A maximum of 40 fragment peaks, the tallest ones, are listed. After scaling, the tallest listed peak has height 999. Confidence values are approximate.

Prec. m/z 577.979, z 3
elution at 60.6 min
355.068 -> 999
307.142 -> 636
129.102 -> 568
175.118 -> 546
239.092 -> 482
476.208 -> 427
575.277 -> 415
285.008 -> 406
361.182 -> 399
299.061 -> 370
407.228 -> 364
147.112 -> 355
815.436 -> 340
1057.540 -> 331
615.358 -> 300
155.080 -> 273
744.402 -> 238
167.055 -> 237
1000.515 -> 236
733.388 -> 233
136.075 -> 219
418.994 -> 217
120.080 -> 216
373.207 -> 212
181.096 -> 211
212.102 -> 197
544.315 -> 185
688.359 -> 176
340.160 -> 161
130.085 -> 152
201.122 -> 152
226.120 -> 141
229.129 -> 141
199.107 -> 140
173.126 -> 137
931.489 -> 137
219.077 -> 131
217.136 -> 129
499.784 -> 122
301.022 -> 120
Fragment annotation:
imm(Y): 136.08
y1: 175.12
y3²⁺: 181.10
b4-NH3²⁺: 199.11
y3: 361.18
y4: 476.21
y5: 575.28
y6: 688.36
b7: 733.39
b9: 931.49
Top hit: KVGEYGVPTLIVN[Deamidated]GER [high, 90%]
Formula: C77H126N20O25; Monoisotopic mass: 1730.9203 Da; Explained intensity: 25%; Bonds covered: 7 of 15; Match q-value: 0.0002; Observed mass: 1730.915 Da

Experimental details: In terms of species, the sample is from Nitrospira moscoviensis. Recorded for this sample: run type: fraction series; strain: M-1; genome: NZ_CP011801.1; material: cells; medium: NOB mineral salts medium with nitrite; setting: membrane bioreactor, steady state; extract: soluble protein fraction, high pH reversed-phase fractionated; fraction: high pH fraction 4. The peptides come from proteins digested with trypsin. Acquisition instrument: Q Exactive.